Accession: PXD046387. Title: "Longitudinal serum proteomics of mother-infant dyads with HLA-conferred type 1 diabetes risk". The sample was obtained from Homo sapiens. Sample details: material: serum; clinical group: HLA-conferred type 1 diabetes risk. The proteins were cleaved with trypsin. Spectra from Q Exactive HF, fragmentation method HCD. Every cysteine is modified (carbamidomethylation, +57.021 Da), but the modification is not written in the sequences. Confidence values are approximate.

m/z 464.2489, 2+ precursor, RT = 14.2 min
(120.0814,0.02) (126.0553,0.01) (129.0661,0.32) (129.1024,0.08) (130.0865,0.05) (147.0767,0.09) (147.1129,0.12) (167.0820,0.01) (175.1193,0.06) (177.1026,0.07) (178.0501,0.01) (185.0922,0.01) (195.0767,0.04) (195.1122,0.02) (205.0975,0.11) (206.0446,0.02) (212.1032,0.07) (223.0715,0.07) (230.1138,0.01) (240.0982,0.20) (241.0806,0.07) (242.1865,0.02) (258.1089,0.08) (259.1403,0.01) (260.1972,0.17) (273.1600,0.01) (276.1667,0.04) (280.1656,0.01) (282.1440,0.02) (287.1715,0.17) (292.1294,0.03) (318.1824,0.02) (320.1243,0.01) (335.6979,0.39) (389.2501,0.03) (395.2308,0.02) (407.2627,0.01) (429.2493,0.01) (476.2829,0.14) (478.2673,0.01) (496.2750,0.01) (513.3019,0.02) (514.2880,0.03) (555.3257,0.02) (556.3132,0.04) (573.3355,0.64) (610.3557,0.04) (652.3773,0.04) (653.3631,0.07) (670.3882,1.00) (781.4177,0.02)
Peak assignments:
ion	m/z
y1	175.12
y2	276.17
y3	389.25
y4	476.28
y5	573.34
y5^2+	287.17
y6	670.39
y6^2+	335.70
b2	258.11
y2-NH3	259.14
y5-H2O	555.33
y5-NH3	556.31
y6-H2O	652.38
y6-NH3	653.36
y7-NH3	781.42
b2-H2O	240.10
b2-NH3	241.08
a2	230.11
internal PS-H2O	167.08
internal PS	185.09
internal PP	195.11
internal PPS	282.14
internal PPSL	395.23
internal PPSLT	496.28
Possible peptides:
1. EQPPSLTR (very strong, 99%)
Elemental formula: C39H66N12O14
Calculated mass: 926.4821 Da
Matched intensity: 68%
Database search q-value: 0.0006
Protein's organism: Homo sapiens
Neutral mass: 926.483 Da